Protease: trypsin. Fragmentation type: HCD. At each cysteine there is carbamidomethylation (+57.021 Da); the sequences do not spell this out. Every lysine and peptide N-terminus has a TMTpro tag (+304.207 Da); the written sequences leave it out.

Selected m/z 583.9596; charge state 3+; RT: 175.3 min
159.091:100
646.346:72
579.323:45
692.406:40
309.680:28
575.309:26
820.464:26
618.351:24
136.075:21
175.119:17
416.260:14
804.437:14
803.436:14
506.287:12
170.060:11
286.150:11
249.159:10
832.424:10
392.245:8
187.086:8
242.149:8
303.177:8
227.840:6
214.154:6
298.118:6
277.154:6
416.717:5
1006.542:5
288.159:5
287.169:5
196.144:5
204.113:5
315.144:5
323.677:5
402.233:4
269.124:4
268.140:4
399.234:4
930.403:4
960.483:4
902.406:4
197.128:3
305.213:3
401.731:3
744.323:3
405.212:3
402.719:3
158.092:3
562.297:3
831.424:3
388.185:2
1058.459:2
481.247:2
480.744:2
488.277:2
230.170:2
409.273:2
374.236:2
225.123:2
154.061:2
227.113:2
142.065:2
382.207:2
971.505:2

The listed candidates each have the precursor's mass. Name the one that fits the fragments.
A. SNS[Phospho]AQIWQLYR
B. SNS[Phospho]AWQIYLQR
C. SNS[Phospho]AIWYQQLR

Candidate B. In terms of matched b and y ions, the counts are 6 for A, 12 for B and 6 for C.

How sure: 99%
Fragment assignments: imm(W) 159.091; b4-H3PO4 646.346; y4 579.323; y5 692.406; b3-H3PO4 575.309; y6 820.464; imm(Y) 136.075; y1 175.119; y3 416.260; y6-NH3 M+1 804.437; y6-NH3 803.436; b2 506.287; y2-NH3 286.150; internal IY-CO 249.159; b5-H3PO4 832.424; b1 392.245; internal QI 242.149; y2 303.177; internal QI-CO 214.154; internal IY 277.154; y7 1006.542; internal WQ 315.144; y3-NH3 399.234; b5 930.403; b6-H3PO4 960.483; a5 902.406; tag ion 305.213; b4 744.323; internal QIY 405.212; y1-NH3 158.092; y4-NH3 562.297; b6 1058.459; b2-H2O 488.277